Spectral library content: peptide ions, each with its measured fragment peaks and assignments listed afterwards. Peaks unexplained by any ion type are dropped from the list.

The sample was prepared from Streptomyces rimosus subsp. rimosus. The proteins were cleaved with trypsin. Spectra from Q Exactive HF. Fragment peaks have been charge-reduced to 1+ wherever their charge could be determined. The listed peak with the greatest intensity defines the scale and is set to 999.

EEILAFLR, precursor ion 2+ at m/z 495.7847
84.045 86 E-18 immonium
86.097 999 L/I immonium
102.055 64 a1
120.081 116 F immonium
158.093 32 y1-17
175.120 182 y1
185.129 54 internal LA
219.114 20 internal AF
231.098 72 a2
241.082 42 b2-18
259.093 94 b2
288.204 41 y2
435.273 98 y3
506.311 288 y4
619.396 292 y5
732.478 71 y6
ID confidence: 99%

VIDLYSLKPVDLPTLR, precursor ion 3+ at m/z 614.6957
86.097 999 L/I immonium
136.076 156 Y immonium
175.119 287 y1
185.165 334 a2
213.160 127 b2
328.187 99 b3
392.182 40 internal DLY
486.305 61 y4
599.391 207 y5
714.411 37 y6
910.538 458 y8
1038.626 49 y9
ID confidence: 99%

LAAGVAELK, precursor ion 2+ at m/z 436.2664
72.082 360 V immonium
84.045 48 E-18 immonium
84.082 50 K-17 immonium
86.097 999 L/I immonium
102.056 24 E immonium
129.103 100 y1-18
130.087 38 y1-17
147.113 73 y1
157.134 254 a2
185.129 171 b2
228.135 53 internal AGV
260.198 65 y2
299.173 28 internal AAGV
460.277 45 y4
616.366 72 y6
687.405 149 y7
758.439 84 y8
ID confidence: 99%

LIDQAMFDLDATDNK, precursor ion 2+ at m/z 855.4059
120.080 249 F immonium
129.101 143 y1-18
173.090 91 internal AT
199.181 999 a2
200.101 84 internal QA
201.124 157 internal ID-28
227.176 389 b2
229.119 135 internal ID
244.093 487 internal DQ
261.156 333 y2
300.155 131 internal LDA
315.130 529 internal DQA
342.203 202 b3
357.178 120 internal IDQ
376.184 193 y3
428.213 161 internal IDQA
446.168 106 internal DQAM
470.257 105 b4
477.230 263 y4
541.293 123 b5
548.269 391 y5
663.294 302 y6
776.379 311 y7
891.408 355 y8
1038.474 738 y9
1169.513 610 y10
1240.552 343 y11
1351.588 99 y12-17
1483.629 274 y13
ID confidence: 99%

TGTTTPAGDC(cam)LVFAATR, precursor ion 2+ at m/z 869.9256
141.102 14 internal PA-28
159.076 35 b2
169.098 25 internal PA
175.120 67 y1
185.093 56 internal TT-18
203.102 15 internal TT
242.114 48 b3-18
260.125 38 b3
276.166 15 y2
341.147 25 internal PAGD
343.162 46 b4-18
347.206 21 y3
418.242 25 y4
444.210 66 b5-18
565.311 72 y5
664.379 32 y6
777.465 15 y7
937.494 99 y8
1052.524 26 y9
1109.545 126 y10
1180.581 82 y11
1259.621 21 y12-18
1277.635 999 y12
1378.684 92 y13
1479.725 15 y14
ID confidence: 99%